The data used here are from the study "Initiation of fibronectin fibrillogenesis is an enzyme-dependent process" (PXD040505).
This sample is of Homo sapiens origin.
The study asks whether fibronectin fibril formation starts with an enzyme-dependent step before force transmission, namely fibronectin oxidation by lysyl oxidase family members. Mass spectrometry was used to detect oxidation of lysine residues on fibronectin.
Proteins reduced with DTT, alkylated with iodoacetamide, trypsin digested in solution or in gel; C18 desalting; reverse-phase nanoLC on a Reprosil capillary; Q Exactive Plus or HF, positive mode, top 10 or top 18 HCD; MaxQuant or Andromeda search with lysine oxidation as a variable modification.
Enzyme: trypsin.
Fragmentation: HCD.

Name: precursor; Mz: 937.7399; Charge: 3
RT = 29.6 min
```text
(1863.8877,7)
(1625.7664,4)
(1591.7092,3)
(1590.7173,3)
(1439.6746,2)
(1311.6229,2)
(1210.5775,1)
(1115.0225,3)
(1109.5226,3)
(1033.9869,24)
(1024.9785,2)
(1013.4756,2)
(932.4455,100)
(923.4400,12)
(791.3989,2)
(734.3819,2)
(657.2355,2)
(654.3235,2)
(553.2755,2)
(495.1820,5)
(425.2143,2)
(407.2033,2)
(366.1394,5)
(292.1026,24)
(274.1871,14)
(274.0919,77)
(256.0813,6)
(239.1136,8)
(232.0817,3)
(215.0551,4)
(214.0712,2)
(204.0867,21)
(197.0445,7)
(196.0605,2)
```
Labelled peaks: 204.0867 = ox HexNAc; 239.1136 = b2; 274.0919 = ox NeuAc-H2O; 274.1871 = y2; 292.1026 = ox NeuAc; 366.1394 = ox HexHexNAc; 407.2033 = b4-H2O; 425.2143 = b4; 553.2755 = b5; 654.3235 = b6; 657.2355 = ox HexHexNAcNeuAc; 734.3819 = y6; 791.3989 = y7; 932.4455 = Y0²⁺; 1033.9869 = Y1²⁺; 1109.5226 = y11; 1210.5775 = y12; 1311.6229 = y13; 1439.6746 = y14; 1590.7173 = b16; 1591.7092 = b16 isotope; 1625.7664 = y16; 1863.8877 = Y0
Candidate: HTSVQTTSSGSGPFTDVR, carrying O-linked sugar of composition HexNAc1Hex1NeuAc2 (+947.323 Da) at an undetermined site
Match probability: 90%